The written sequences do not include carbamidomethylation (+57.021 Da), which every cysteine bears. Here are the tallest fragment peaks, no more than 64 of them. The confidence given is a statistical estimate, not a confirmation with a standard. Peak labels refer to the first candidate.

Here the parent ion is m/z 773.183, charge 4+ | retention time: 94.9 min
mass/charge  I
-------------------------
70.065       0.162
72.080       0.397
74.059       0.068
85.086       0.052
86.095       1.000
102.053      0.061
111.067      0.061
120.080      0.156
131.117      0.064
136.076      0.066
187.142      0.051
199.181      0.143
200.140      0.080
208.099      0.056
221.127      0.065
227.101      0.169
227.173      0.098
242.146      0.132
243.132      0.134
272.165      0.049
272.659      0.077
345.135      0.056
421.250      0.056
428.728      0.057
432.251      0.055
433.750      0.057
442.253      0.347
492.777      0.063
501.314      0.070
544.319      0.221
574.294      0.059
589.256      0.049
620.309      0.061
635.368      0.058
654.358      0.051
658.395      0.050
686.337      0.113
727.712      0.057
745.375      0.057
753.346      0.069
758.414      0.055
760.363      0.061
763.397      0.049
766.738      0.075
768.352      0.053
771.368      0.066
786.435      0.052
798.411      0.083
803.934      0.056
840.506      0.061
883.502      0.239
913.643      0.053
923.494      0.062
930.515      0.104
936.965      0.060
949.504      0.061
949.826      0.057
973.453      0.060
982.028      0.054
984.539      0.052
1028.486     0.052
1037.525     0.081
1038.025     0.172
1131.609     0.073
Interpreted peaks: 544.32 is y4; 272.66 is y4^2; 786.44 is y6 +EL; 883.50 is y7 +P; 442.25 is y7^2; 984.54 is y8 +T; 492.78 is y8^2; 1131.61 is y9 +F; 227.17 is b2 +II; 930.52 is b18^2; 199.18 is a2; 227.10 is int(PE); 242.15 is int(AIG); 243.13 is int(EL); 70.07 is imm P; 72.08 is imm V; 74.06 is imm T; 86.10 is imm L/I; 102.05 is imm E; 120.08 is imm F
Ranked matches: {"IITGVEDAIGPIARPEQVVFTPELPK[Carbamyl]TR": "35%"}

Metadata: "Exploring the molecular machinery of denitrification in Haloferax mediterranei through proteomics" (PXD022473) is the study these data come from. organism=Haloferax mediterranei ATCC 33500. The sample: strain: R-4 (ATCC 33500); material: membrane fraction (detergent micelles); genotype: wild type; treatment: anaerobic with 50 mM nitrate (denitrifying); time: 6 days anaerobic incubation; medium: 20% salt water with 0.5% yeast extract; extract: Triton X-100 solubilised membrane proteins; method: reversed-phase peptide LC, positive ESI QTOF, Auto MS/MS. Proteins were cut into peptides with trypsin. The method of fragmentation was CID.